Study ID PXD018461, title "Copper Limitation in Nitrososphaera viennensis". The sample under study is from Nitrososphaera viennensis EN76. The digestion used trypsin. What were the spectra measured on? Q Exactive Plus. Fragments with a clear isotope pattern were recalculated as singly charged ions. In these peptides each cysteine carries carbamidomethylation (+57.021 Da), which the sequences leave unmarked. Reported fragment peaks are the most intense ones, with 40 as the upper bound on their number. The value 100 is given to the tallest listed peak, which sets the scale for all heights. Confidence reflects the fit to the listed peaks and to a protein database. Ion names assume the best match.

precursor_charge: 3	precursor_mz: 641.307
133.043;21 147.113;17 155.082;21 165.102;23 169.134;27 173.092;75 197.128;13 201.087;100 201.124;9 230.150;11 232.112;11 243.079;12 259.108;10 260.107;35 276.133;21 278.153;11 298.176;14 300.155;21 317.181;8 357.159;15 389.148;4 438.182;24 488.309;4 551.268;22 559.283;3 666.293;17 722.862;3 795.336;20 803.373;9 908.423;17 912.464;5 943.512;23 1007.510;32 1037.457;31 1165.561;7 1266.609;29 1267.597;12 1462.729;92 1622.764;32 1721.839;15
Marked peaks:
147.113  y1+ +K
278.153  y2+ +M
438.182  y3+ +C
551.268  y4+ +I
666.293  y5+ +D
795.336  y6+ +E
908.423  y7+ +L
1037.457  y8+ +E
1165.561  y9+ +K
1266.609  y10+ +T
1462.729  y12+ +PV
1622.764  y13+ +C
1721.839  y14+ +V
201.087  b2+ +AE
300.155  b3+ +V
722.862  y12-H2O++
803.373  y13-NH3++
173.092  a2+
169.134  internal PV-CO
197.128  internal PV
201.124  internal VT
230.150  internal TK
232.112  internal VC-CO
260.107  internal VC
298.176  internal PVT
357.159  internal VCP
389.148  internal EVC
133.043  immonium C(cam)
Best hit: AEVCPVTKELEDICMK
How sure: 99%
PTMs: only the fixed ones
Molecular formula: C80H136N20O28S3
Calculated monoisotopic mass: 1920.8995 Da
Explained intensity: 80%
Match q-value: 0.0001
Protein's organism: Nitrososphaera viennensis
Order not shown by the fragments: A1-E2, P5-V6